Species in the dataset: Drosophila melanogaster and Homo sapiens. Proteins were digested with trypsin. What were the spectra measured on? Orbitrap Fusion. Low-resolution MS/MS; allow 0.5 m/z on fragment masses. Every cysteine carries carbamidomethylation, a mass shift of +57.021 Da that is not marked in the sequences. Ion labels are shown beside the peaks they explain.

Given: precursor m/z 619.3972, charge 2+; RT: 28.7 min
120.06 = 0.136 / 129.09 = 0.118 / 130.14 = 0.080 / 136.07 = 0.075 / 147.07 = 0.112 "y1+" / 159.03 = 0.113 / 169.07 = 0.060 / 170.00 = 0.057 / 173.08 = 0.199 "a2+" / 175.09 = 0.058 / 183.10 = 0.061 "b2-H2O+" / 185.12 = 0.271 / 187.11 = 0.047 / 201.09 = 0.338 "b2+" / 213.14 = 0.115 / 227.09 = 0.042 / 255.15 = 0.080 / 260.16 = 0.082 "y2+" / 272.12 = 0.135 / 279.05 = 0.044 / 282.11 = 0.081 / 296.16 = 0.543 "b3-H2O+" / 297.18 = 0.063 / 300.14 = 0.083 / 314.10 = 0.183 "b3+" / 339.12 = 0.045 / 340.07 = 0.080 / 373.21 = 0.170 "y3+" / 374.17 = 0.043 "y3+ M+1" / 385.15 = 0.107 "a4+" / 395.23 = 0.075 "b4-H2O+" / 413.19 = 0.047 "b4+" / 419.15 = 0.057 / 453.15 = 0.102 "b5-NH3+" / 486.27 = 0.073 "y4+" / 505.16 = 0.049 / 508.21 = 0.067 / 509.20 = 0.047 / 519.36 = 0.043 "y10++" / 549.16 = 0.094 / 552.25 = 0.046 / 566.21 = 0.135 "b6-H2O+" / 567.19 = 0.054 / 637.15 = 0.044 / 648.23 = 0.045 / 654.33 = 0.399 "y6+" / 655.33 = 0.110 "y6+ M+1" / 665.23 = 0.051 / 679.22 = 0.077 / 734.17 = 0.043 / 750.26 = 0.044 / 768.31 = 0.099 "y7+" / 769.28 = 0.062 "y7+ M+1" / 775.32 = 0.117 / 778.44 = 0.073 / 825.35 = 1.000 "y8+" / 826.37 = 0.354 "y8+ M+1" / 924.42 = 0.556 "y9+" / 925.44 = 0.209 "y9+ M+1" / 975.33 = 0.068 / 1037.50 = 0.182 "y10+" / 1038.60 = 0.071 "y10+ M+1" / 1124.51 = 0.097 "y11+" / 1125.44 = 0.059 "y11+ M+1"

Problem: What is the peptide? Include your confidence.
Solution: {"LSLVGNPAILLK": "high"}

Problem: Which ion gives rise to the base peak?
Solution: m/z 825.35 is labelled y8+, which refers to the last 8 residues (GNPAILLK), charge 1+.